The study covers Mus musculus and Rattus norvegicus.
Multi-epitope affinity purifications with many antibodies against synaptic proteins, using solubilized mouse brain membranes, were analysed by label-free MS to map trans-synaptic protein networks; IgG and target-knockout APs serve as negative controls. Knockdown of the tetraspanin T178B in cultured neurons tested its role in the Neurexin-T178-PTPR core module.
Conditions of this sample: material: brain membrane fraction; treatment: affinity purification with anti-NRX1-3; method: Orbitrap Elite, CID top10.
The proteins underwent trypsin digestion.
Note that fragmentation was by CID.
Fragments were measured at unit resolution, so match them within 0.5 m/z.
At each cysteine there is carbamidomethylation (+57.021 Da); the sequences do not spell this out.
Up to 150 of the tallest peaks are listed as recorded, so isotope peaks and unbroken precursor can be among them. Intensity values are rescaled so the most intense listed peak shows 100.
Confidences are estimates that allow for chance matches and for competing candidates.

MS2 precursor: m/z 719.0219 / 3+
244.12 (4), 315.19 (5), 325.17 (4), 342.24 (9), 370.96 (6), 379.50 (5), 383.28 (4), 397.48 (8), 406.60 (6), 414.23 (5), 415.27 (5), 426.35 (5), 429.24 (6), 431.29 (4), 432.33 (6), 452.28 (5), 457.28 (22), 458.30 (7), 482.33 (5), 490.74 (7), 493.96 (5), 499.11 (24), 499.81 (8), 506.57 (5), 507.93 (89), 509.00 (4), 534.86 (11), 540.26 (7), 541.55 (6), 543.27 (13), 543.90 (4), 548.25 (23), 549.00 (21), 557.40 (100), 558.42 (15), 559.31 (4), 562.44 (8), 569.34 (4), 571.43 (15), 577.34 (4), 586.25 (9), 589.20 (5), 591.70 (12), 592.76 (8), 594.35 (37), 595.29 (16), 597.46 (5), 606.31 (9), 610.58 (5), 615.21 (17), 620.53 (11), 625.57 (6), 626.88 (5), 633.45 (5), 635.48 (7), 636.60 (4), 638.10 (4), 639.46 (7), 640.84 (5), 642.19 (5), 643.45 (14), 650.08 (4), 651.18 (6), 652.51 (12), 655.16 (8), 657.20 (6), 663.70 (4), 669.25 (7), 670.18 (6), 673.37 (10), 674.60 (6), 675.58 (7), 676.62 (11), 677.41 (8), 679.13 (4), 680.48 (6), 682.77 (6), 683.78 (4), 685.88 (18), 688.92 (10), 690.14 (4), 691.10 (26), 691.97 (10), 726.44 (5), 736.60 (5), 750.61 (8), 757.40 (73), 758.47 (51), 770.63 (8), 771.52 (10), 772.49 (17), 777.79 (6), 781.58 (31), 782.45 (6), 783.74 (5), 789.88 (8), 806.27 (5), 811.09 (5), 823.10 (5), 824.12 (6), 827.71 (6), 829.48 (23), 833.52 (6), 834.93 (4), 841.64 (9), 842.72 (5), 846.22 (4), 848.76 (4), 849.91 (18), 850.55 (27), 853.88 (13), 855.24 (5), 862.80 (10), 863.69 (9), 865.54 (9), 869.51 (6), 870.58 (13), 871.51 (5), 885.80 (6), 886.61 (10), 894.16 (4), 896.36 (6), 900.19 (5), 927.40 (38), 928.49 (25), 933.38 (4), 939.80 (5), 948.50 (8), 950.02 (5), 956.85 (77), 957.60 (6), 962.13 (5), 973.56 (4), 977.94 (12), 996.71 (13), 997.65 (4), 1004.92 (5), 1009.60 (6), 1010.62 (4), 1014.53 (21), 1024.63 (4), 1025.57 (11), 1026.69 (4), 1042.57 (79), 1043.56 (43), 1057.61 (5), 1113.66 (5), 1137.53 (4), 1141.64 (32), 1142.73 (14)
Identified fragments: y4 = 431.29, y5 +Y = 594.35, y6 +Y = 757.40, y7 +L = 870.58, y8 +G = 927.40, y9 +S[Formyl] = 1042.57, y10 +V = 1141.64, y10²⁺ = 571.43, y15²⁺ = 849.91, y17²⁺ +GR = 956.85, b2 +DQ = 244.12, b4 +GR = 457.28, b7 +PFQ = 829.48, b9 +GQ = 1014.53, b9²⁺ = 507.93, b10 +V = 1113.66, b10²⁺ = 557.40, b12²⁺ +S[Formyl]G = 643.45, b14²⁺ +LY = 781.58, b15²⁺ +Y = 862.80, b17²⁺ +NG = 948.50, y9-NH3 = 1025.57, b13-H2O²⁺ = 691.10, b14-H2O²⁺ = 772.49, a6 = 673.37, b4 M+1 = 458.30, y5 M+1 = 595.29, y7 M+1 = 871.51, y8 M+1 = 928.49, y9-NH3 M+1 = 1026.69, y9 M+1 = 1043.56, y10 M+1 = 1142.73
Ranking:
1. DQGRPFQGQVS[Formyl]GLYYNGLK (85%)
2. another sequence or form (15%)
Mods: formylation on S11 | Theoretical neutral mass: 2154.0494 Da | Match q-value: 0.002 | Observed mass: 2154.044 Da | Order taken from the database: D1-Q2, G3-R4, P5-Q7, G8-Q9, N16-G17, L18-K19